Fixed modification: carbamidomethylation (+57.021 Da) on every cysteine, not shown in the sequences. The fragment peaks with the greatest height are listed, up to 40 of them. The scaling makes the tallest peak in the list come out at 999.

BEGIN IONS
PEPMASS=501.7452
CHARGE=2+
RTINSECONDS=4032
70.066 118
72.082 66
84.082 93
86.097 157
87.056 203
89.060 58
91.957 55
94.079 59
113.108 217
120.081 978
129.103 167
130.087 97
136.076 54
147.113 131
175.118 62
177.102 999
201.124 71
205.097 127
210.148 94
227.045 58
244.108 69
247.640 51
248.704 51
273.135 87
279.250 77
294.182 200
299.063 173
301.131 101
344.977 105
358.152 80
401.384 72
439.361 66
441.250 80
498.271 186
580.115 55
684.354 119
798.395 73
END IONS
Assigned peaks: y1 (147.113), y2 (294.182), y3 (441.250), y4 (498.271), y5 (684.354), y6 (798.395), b2 (205.097), y1-18 (129.103), y1-17 (130.087), b3-18 (301.131), a2 (177.102), int. WG (244.108), int. NWG (358.152), immonium K-17 (84.082), immonium N (87.056), immonium F (120.081)
First choice: GFNWGFFK - 0.99
Modified residues: none | Monoisotopic mass: 1001.4759 Da | Backbone bonds with an ion: 6 of 7 | Protein match: Voltage-dependent anion-selective channel protein 2 (RRG08_060825, A0AAE1DGC4) | Protein positions: 50-57 | Order taken from the database: G1-F2

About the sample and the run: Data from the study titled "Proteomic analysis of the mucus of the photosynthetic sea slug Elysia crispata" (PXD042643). Organism(s): Elysia crispata. Recorded for this sample: material: mucus; time: adult. Proteolysis was carried out with trypsin. Instrument: Q Exactive (fragmentation by HCD).